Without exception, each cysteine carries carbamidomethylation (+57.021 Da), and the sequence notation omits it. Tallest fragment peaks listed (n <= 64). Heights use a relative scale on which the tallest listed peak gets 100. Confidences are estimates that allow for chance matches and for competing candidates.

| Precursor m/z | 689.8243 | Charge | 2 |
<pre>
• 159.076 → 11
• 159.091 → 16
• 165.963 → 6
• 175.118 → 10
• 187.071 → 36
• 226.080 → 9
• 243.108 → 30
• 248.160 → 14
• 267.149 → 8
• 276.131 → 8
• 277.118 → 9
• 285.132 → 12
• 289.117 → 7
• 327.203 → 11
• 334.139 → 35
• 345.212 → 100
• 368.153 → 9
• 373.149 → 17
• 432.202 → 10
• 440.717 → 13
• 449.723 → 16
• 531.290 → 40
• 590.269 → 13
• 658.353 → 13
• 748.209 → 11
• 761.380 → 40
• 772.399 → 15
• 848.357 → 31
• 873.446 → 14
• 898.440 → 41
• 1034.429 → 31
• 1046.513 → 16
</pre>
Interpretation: GQ[Deamidated]FFHTEWPTK
Probability: 98%
PTMs: deamidation on Q2
Elemental formula: C66H87N15O18
Mass error: -0.9 ppm
Bond coverage: 7 of 10
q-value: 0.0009
Measured neutral mass: 1377.634 Da
Fragment matches: 345.212: y3, 898.440: y7, 531.290: y4, 761.380: y6, 187.071: b2, 334.139: b3, 1034.429: b8, 848.357: b7, 449.723: y7++, 159.091: W immonium, 248.160: y2, 440.717: y7-H2O++, 285.132: internal FH, 327.203: y3-H2O, 159.076: a2, 432.202: internal FFH, 277.118: internal Q[Deamidated]F, 368.153: internal HTE

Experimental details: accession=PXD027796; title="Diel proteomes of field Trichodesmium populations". Proteolytic enzyme: trypsin. Measurements were performed with Q Exactive HF as the instrument.